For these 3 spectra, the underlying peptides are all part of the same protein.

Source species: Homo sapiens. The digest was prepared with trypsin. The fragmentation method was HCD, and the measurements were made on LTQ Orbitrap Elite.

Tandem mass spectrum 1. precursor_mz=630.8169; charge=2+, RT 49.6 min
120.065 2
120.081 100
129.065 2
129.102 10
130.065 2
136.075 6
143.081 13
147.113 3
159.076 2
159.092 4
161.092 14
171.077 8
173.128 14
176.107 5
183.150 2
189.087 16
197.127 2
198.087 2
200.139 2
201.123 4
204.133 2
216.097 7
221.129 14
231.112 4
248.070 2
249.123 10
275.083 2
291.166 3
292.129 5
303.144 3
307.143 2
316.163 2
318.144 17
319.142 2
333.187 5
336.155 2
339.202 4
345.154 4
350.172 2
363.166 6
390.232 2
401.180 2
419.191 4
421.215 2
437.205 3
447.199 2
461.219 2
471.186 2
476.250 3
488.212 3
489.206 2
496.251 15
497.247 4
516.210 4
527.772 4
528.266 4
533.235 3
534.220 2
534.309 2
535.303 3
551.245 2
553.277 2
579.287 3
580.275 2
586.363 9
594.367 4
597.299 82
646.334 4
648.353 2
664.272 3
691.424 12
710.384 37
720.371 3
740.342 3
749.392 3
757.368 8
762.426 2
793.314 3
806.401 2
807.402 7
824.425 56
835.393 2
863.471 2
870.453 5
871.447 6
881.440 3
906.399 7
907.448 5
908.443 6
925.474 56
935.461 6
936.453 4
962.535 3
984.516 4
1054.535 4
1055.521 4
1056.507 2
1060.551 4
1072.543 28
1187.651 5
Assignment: STFTNITYRGT [firm]
Peaks accounted for:
- y1, 120.065
- imm. F, 120.081
- imm. Y, 136.075
- y2-H2O, 159.076
- a2, 161.092
- b2-H2O, 171.077
- b2, 189.087
- int. TN-H2O, 198.087
- int. TN, 216.097
- int. TF-CO, 221.129
- int. TF-H2O, 231.112
- int. TF, 249.123
- y3-NH3, 316.163
- b3-H2O, 318.144
- y3, 333.187
- b3, 336.155
- int. FTN-H2O, 345.154
- int. TFT, 350.172
- int. FTN, 363.166
- b4-H2O, 419.191
- b4, 437.205
- int. FTNI, 476.250
- y4, 496.251
- y9-H2O^2, 527.772
- y9-NH3^2, 528.266
- b5-H2O, 533.235
- b5-NH3, 534.220
- b5, 551.245
- y5-H2O, 579.287
- y5-NH3, 580.275
- y5, 597.299
- y6, 710.384
- y7-NH3, 807.402
- y7, 824.425
- y8-NH3, 908.443
- y8, 925.474
- y9-H2O, 1054.535
- y9-NH3, 1055.521
- y9, 1072.543

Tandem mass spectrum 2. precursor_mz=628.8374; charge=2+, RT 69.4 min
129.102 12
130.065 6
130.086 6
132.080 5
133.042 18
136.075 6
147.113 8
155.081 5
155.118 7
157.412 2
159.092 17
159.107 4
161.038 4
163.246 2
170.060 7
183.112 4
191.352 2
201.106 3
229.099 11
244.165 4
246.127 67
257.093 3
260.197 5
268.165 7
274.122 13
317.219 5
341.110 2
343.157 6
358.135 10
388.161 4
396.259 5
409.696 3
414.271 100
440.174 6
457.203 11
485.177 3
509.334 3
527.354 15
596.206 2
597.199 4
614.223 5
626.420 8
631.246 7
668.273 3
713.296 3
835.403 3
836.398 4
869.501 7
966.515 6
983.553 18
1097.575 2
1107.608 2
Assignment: C(+57.02)LNNEVIPGLK [firm]
Peaks accounted for:
- y1-H2O, 129.102
- y1-NH3, 130.086
- a1, 133.042
- y1, 147.113
- int. PG, 155.081
- a2, 246.127
- y2, 260.197
- int. IPG, 268.165
- b2, 274.122
- y3, 317.219
- int. NNE, 358.135
- b3, 388.161
- y4-H2O, 396.259
- y4, 414.271
- int. NNEV, 457.203
- b4-NH3, 485.177
- y5, 527.354
- b5-NH3, 614.223
- y6, 626.420
- b5, 631.246
- b6-NH3, 713.296
- y8, 869.501
- y9-NH3, 966.515
- y9, 983.553

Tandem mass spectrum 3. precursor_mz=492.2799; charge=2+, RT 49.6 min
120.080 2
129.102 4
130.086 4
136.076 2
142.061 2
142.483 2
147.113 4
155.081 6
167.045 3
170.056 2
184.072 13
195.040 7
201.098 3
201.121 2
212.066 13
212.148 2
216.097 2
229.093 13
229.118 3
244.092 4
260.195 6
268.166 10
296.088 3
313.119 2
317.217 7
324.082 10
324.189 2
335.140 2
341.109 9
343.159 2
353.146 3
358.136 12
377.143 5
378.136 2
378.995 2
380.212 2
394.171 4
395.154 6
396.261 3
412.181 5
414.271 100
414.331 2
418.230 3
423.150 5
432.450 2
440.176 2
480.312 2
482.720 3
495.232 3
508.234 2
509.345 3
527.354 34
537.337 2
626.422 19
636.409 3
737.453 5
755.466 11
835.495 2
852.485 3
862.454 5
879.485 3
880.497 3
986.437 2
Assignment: NNEVIPGLK [firm]
Peaks accounted for:
- y1-H2O, 129.102
- y1-NH3, 130.086
- y1, 147.113
- int. PG, 155.081
- a2, 201.098
- int. EV-CO, 201.121
- b2-NH3, 212.066
- int. NE-CO, 216.097
- b2, 229.093
- int. EV, 229.118
- int. NE, 244.092
- y2, 260.195
- int. IPG, 268.166
- y3, 317.217
- b3-NH3, 341.109
- int. NEV, 343.159
- b3, 358.136
- y4-H2O, 396.261
- y4, 414.271
- b4-NH3, 440.176
- y5, 527.354
- y6, 626.422
- y7-H2O, 737.453
- y7, 755.466
- y8-NH3, 852.485

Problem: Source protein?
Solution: Integrin beta-3 (ITGB3, P05106).

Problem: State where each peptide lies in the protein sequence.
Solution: CLNNEVIPGLK (400-410), NNEVIPGLK (402-410), STFTNITYRGT (778-788).

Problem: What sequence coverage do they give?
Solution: 22 of 788 residues covered (3%).